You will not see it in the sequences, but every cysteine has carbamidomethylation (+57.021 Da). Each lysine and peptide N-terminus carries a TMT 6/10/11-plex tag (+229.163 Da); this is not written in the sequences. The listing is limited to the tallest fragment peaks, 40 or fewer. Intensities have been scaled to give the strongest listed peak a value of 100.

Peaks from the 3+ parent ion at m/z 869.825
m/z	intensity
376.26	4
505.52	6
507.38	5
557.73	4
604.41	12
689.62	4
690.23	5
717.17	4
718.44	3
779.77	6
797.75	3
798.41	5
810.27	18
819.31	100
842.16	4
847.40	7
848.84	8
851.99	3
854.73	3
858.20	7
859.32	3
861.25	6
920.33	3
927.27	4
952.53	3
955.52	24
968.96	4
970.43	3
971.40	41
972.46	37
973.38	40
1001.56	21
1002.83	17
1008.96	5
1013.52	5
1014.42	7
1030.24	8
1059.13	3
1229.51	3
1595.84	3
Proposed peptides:
1. DLLTGEIPPNVDTPAQIVEK (99%)
Mods: only the fixed ones; Monoisotopic mass: 2606.4573 Da; Share of listed intensity explained: 50%; Backbone bonds with an ion: 8 of 19; Precursor neutral mass: 2606.453 Da; Order not shown by the fragments: D1-E6, P8-V11, P14-Q16, V18-E19
Fragment matches:
376.26	4	y(1)
505.52	6	?
507.38	5	y(7)++
557.73	4	y(8)++
604.41	12	y(3)
689.62	4	?
690.23	5	?
717.17	4	y(4)
718.44	3	?
779.77	6	?
797.75	3	b(13)++
798.41	5	?
810.27	18	y(13)-H2O++ or y(13)-NH3++
819.31	100	y(13)++
842.16	4	?
847.40	7	?
848.84	8	?
851.99	3	?
854.73	3	?
858.20	7	b(6)
859.32	3	b(6) 13C
861.25	6	?
920.33	3	?
927.27	4	?
952.53	3	?
955.52	24	?
968.96	4	?
970.43	3	?
971.40	41	b(7)
972.46	37	?
973.38	40	?
1001.56	21	?
1002.83	17	b(17)++
1008.96	5	?
1013.52	5	y(7)
1014.42	7	?
1030.24	8	?
1059.13	3	?
1229.51	3	y(9)
1595.84	3	?

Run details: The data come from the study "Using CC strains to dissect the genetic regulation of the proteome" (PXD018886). The sample is from Mus musculus. The enzyme used for digestion was trypsin. Tandem mass spectra were obtained on Orbitrap Fusion Lumos by means of CID fragmentation. Fragments were measured at unit resolution, so match them within 0.5 m/z.